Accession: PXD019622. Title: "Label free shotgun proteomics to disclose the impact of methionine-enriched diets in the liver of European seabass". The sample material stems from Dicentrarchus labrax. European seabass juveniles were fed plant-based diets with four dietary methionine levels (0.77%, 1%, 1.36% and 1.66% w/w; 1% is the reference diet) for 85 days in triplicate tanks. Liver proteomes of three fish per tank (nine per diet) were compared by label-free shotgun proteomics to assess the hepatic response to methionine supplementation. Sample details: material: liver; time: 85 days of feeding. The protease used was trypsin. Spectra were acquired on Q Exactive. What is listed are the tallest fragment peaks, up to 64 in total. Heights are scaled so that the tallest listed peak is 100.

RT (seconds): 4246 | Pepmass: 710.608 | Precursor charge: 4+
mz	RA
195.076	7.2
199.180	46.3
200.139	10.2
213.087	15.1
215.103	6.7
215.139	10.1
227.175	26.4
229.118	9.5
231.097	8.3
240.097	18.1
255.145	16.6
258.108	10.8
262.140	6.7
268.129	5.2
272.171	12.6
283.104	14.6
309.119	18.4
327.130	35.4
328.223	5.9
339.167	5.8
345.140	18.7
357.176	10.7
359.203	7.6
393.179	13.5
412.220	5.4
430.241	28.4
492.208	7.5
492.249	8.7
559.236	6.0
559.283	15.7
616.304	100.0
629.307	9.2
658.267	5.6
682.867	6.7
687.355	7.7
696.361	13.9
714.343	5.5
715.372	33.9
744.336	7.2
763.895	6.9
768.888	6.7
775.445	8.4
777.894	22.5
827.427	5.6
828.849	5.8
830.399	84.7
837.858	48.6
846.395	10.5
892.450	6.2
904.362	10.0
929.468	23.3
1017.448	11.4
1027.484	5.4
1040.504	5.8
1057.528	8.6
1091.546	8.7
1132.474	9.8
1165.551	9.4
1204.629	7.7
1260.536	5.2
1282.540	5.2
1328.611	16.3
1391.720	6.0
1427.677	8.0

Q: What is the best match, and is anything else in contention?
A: IITAEKHPDADSLYVEQVDVGEASPR [99%]

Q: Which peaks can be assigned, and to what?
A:
mz,ion
616.304,y6
830.399,y8
199.180,a2
715.372,y7
430.241,y4
227.175,b2
929.468,y9
777.894,b14^2
345.140,internal GEAS
240.097,internal EQ-H2O
255.145,y2-NH3
559.283,y5
213.087,internal PD
696.361,b13^2
272.171,y2
258.108,internal EQ
357.176,internal VEQ
215.139,internal IT
229.118,internal VE
1057.528,y10
775.445,b7-H2O
687.355,b13-H2O^2
359.203,y3
768.888,b14-H2O^2
215.103,internal VD
1391.720,b13
328.223,b3
339.167,internal VEQ-H2O
1040.504,y10-NH3
827.427,b15^2

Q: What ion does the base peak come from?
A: Ion y6 is the peak at m/z 616.304: the last 6 residues (GEASPR), charge 1+.

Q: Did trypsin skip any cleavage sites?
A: Cleavage was missed after K6, for a total of 1.

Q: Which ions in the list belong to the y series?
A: y2, y3, y4, y5, y6, y7, y8, y9 and y10.

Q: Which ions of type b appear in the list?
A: b2, b3, b13, b14 and b15.